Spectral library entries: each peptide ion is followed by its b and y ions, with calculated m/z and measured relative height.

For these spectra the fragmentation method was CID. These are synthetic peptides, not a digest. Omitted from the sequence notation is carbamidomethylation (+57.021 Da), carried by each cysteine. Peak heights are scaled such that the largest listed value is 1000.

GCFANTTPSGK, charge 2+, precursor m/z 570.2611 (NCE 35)
204.134 : 39 <y2>
218.059 : 198 <b2>
245.137 : 2 <y5++>
291.166 : 44 <y3>
295.661 : 3 <y6++>
352.682 : 13 <y7++>
365.128 : 178 <b3>
388.201 : 1000 <y8++>
388.219 : 1000 <y4>
436.165 : 195 <b4>
461.735 : 167 <y9++>
489.267 : 291 <y5>
541.750 : 36 <y10++>
550.208 : 105 <b5>
590.314 : 182 <y6>
651.255 : 106 <b6>
704.357 : 381 <y7>
752.303 : 165 <b7>
775.394 : 453 <y8>
849.356 : 19 <b8>
922.463 : 574 <y9>
936.388 : 37 <b9>
993.409 : 32 <b10>

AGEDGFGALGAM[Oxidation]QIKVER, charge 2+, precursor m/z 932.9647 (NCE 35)
304.162 : 74 <y2>
373.135 : 34 <b4>
403.230 : 153 <y3>
430.157 : 31 <b5>
524.284 : 19 <y9++>
531.325 : 267 <y4>
577.225 : 20 <b6>
580.826 : 35 <y10++>
616.345 : 71 <y11++>
634.247 : 23 <b7>
644.409 : 158 <y5>
644.856 : 158 <y12++>
705.284 : 101 <b8>
718.390 : 85 <y13++>
731.853 : 21 <b15++>
746.901 : 1000 <y14++>
772.468 : 260 <y6>
804.414 : 171 <y15++>
818.368 : 151 <b9>
868.935 : 85 <y16++>
875.389 : 54 <b10>
897.446 : 60 <y17++>
919.503 : 132 <y7>
946.427 : 32 <b11>
990.540 : 155 <y8>
1047.562 : 913 <y9>
1093.462 : 27 <b12>
1160.646 : 435 <y10>
1221.521 : 36 <b13>
1231.683 : 121 <y11>
1288.704 : 309 <y12>
1334.604 : 104 <b14>
1435.773 : 29 <y13>
1462.699 : 59 <b15>
1492.794 : 19 <y14>
1561.768 : 66 <b16>
1607.821 : 5 <y15>
1690.811 : 140 <b17>
1736.864 : 1 <y16>

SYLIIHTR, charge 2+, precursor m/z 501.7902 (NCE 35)
263.658 : 43 <y4++>
276.167 : 161 <y2>
320.200 : 70 <y5++>
364.187 : 681 <b3>
364.211 : 681 <b6++>
376.742 : 658 <y6++>
413.226 : 557 <y3>
458.274 : 67 <y7++>
477.271 : 271 <b4>
526.310 : 1000 <y4>
590.355 : 79 <b5>
639.394 : 781 <y5>
727.414 : 108 <b6>
752.478 : 463 <y6>
828.461 : 36 <b7>
915.541 : 2 <y7>

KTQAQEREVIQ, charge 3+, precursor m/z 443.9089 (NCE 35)
147.076 : 54 <y1>
215.126 : 3 <b4++>
230.150 : 3 <b2>
260.160 : 17 <y2>
279.156 : 13 <b5++>
322.690 : 1 <y5++>
343.677 : 9 <b6++>
358.208 : 14 <b3>
359.229 : 3 <y3>
387.211 : 6 <y6++>
421.728 : 35 <b7++>
429.246 : 257 <b4>
451.241 : 8 <y7++>
486.249 : 23 <b8++>
486.759 : 23 <y8++>
488.271 : 20 <y4>
535.783 : 433 <b9++>
550.788 : 10 <y9++>
557.304 : 11 <b5>
592.325 : 1000 <b10++>
644.373 : 2 <y5>
686.347 : 3 <b6>
773.415 : 2 <y6>
842.448 : 1 <b7>
971.490 : 1 <b8>

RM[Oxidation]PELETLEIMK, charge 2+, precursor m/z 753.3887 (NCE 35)
278.153 : 278 <y2>
304.144 : 54 <b2>
386.687 : 34 <b6++>
391.237 : 240 <y3>
401.197 : 8 <b3>
432.231 : 17 <y7++>
437.210 : 44 <b7++>
520.280 : 125 <y4>
530.239 : 98 <b4>
553.294 : 35 <y9++>
558.274 : 625 <b9++>
601.820 : 23 <y10++>
614.816 : 233 <b10++>
633.364 : 102 <y5>
643.323 : 115 <b5>
680.336 : 66 <b11++>
734.412 : 228 <y6>
772.366 : 228 <b6>
863.454 : 45 <y7>
873.413 : 214 <b7>
976.538 : 125 <y8>
986.498 : 196 <b8>
1105.581 : 28 <y9>
1115.540 : 1000 <b9>
1202.634 : 105 <y10>
1228.624 : 720 <b10>
1349.669 : 99 <y11>
1359.665 : 396 <b11>

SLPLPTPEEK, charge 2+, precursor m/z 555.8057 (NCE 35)
201.123 : 17 <b2>
276.155 : 4 <y2>
298.176 : 10 <b3>
350.679 : 2 <y6++>
405.198 : 1 <y3>
407.221 : 1 <y7++>
411.260 : 33 <b4>
455.748 : 1000 <y8++>
502.251 : 5 <y4>
508.313 : 2 <b5>
512.290 : 1 <y9++>
603.298 : 3 <y5>
609.361 : 4 <b6>
700.351 : 123 <y6>
813.435 : 7 <y7>
835.456 : 4 <b8>
910.488 : 96 <y8>
964.499 : 1 <b9>

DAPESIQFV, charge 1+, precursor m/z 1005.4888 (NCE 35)
284.124 : 1 <b3>
393.213 : 48 <y3>
413.167 : 29 <b4>
500.199 : 22 <b5>
506.297 : 52 <y4>
593.329 : 39 <y5>
613.283 : 216 <b6>
722.372 : 7 <y6>
741.341 : 292 <b7>
819.425 : 831 <y7>
888.410 : 1000 <b8>
890.462 : 23 <y8>

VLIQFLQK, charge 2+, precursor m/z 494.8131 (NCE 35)
147.113 : 18 <y1>
213.160 : 316 <b2>
268.166 : 1 <y4++>
275.171 : 44 <y2>
326.244 : 83 <b3>
388.737 : 250 <y6++>
445.279 : 38 <y7++>
454.302 : 51 <b4>
535.324 : 147 <y4>
601.371 : 39 <b5>
663.382 : 347 <y5>
714.455 : 83 <b6>
776.466 : 1000 <y6>
842.513 : 134 <b7>
889.551 : 52 <y7>

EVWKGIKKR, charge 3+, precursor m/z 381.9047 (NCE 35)
152.111 : 6 <y2++>
175.119 : 176 <y1>
216.158 : 17 <y3++>
229.118 : 54 <b2>
272.150 : 8 <b4++>
272.700 : 6 <y4++>
300.661 : 14 <b5++>
301.211 : 174 <y5++>
303.214 : 71 <y2>
357.203 : 38 <b6++>
365.258 : 157 <y6++>
415.198 : 6 <b3>
431.309 : 44 <y3>
458.298 : 1000 <y7++>
485.298 : 127 <b8++>
507.832 : 43 <y8++>
543.293 : 14 <b4>
600.314 : 5 <b5>
601.414 : 20 <y5>
713.398 : 6 <b6>
729.509 : 2 <y6>
841.493 : 3 <b7>

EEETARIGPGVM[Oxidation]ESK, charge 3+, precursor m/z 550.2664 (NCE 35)
182.097 : 2 <y3++>
234.145 : 118 <y2>
255.615 : 6 <y4++>
259.092 : 34 <b2>
305.149 : 10 <y5++>
333.660 : 10 <y6++>
358.664 : 6 <b6++>
363.187 : 35 <y3>
388.135 : 19 <b3>
415.206 : 14 <b7++>
489.183 : 13 <b4>
492.243 : 27 <b9++>
510.223 : 128 <y4>
520.754 : 29 <b10++>
545.290 : 69 <y10++>
560.220 : 12 <b5>
570.288 : 10 <b11++>
580.808 : 668 <y11++>
609.291 : 112 <y5>
643.806 : 16 <b12++>
666.313 : 159 <y6>
695.853 : 293 <y13++>
708.327 : 59 <b13++>
751.843 : 48 <b14++>
760.375 : 317 <y14++>
763.365 : 1000 <y7>
820.387 : 335 <y8>
829.405 : 7 <b7>
886.427 : 16 <b8>
933.471 : 71 <y9>
983.479 : 2 <b9>
1040.501 : 1 <b10>
1089.572 : 1 <y10>
1139.569 : 1 <b11>

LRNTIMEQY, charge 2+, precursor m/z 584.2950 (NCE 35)
182.081 : 134 <y1>
243.145 : 10 <b4++>
270.192 : 49 <b2>
310.140 : 244 <y2>
365.207 : 12 <b6++>
384.235 : 27 <b3>
429.729 : 68 <b7++>
439.182 : 203 <y3>
485.283 : 361 <b4>
493.758 : 1000 <b8++>
527.753 : 6 <y8++>
570.223 : 618 <y4>
598.367 : 896 <b5>
683.307 : 43 <y5>
729.408 : 801 <b6>
784.355 : 32 <y6>
858.450 : 591 <b7>
898.398 : 81 <y7>
986.509 : 392 <b8>

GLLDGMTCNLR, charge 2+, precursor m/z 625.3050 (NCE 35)
175.119 : 10 <y1>
284.197 : 117 <b3>
288.203 : 62 <y2>
332.166 : 12 <y5++>
397.686 : 8 <y6++>
399.224 : 195 <b4>
402.246 : 110 <y3>
426.197 : 19 <y7++>
456.245 : 82 <b5>
540.252 : 1000 <y9++>
562.277 : 343 <y4>
587.286 : 419 <b6>
596.794 : 96 <y10++>
663.324 : 854 <y5>
688.333 : 129 <b7>
794.365 : 247 <y6>
848.364 : 61 <b8>
851.386 : 582 <y7>
962.407 : 46 <b9>
966.413 : 736 <y8>
1075.491 : 130 <b10>
1079.497 : 69 <y9>

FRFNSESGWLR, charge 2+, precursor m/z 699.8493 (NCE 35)
288.203 : 61 <y2>
304.177 : 149 <b2>
374.193 : 5 <y6++>
391.185 : 6 <b6++>
434.701 : 53 <b7++>
451.245 : 27 <b3>
463.212 : 4 <b8++>
474.282 : 52 <y3>
474.730 : 52 <y8++>
531.304 : 128 <y4>
548.265 : 35 <y9++>
556.251 : 49 <b9++>
565.288 : 83 <b4>
612.793 : 41 <b10++>
618.336 : 945 <y5>
626.315 : 116 <y10++>
652.320 : 96 <b5>
747.378 : 162 <y6>
781.363 : 617 <b6>
834.410 : 282 <y7>
868.395 : 89 <b7>
925.416 : 242 <b8>
948.453 : 310 <y8>
1095.522 : 1000 <y9>
1111.496 : 458 <b9>
1224.580 : 466 <b10>
1251.623 : 9 <y10>

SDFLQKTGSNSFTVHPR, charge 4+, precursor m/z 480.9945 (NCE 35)
170.105 : 3 <y4+++>
175.119 : 71 <y1>
203.066 : 185 <b2>
203.787 : 24 <y5+++>
205.119 : 19 <y3++>
254.653 : 16 <y4++>
272.172 : 79 <y2>
281.821 : 7 <y7+++>
305.177 : 31 <y5++>
319.835 : 10 <y8+++>
350.135 : 175 <b3>
360.190 : 22 <b6++>
378.711 : 49 <y6++>
401.535 : 133 <y11+++>
409.231 : 85 <y3>
410.714 : 162 <b7++>
422.227 : 65 <y7++>
439.224 : 30 <b8++>
444.234 : 184 <y12+++>
463.219 : 212 <b4>
479.249 : 1 <y8++>
486.920 : 73 <y13+++>
508.299 : 57 <y4>
522.765 : 84 <y9++>
524.615 : 1000 <y14+++>
539.762 : 10 <b10++>
550.602 : 13 <b15+++>
551.275 : 283 <y10++>
583.278 : 31 <b11++>
591.277 : 72 <b5>
601.799 : 83 <y11++>
609.347 : 107 <y5>
611.980 : 226 <y16+++>
656.812 : 21 <b12++>
665.847 : 41 <y12++>
707.336 : 7 <b13++>
719.372 : 23 <b6>
729.876 : 16 <y13++>
756.415 : 22 <y6>
786.418 : 13 <y14++>
820.420 : 14 <b7>
843.447 : 4 <y7>
859.952 : 2 <y15++>
877.441 : 8 <b8>
917.466 : 2 <y16++>
957.490 : 1 <y8>
964.473 : 1 <b9>